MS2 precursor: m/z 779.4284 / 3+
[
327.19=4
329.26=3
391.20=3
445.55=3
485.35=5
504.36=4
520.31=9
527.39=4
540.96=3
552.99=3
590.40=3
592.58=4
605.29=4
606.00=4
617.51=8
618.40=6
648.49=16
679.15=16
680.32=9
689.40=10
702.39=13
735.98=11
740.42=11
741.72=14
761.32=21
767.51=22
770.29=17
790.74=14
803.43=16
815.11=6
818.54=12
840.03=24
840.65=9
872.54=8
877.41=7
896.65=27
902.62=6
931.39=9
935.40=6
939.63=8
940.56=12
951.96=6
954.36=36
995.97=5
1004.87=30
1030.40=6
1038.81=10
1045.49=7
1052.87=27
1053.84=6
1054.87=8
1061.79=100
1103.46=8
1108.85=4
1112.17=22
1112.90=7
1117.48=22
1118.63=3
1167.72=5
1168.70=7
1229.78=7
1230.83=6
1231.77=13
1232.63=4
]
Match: LTNTDIVALEGEHKELEALIK - firm
Calculated mass: 2335.2635 Da
Share of listed intensity explained: 40%
Backbone bonds with an ion: 10 of 20
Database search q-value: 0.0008
Order taken from the database: A8-G11, H13-K14, E15-K21
Assignments: 329.26 = b3, 540.96 = y9^2, 605.29 = y10^2, 740.42 = b7-17, 761.32 = b14^2, 790.74 = y14^2, 840.03 = y15^2, 896.65 = y16^2, 954.36 = y17^2, 1004.87 = y18^2, 1061.79 = y19^2, 1112.17 = y20^2

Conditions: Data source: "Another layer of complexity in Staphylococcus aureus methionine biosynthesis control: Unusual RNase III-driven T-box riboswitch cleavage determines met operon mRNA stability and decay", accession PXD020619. The sample is from Staphylococcus aureus subsp. aureus str. Newman. The sample: strain: Newman; material: cells; medium: chemically defined medium without methionine; treatment: methionine addition after methionine deprivation; dose: 10 mM methionine. Proteolysis: trypsin. Fragment m/z values are accurate only to about 0.5.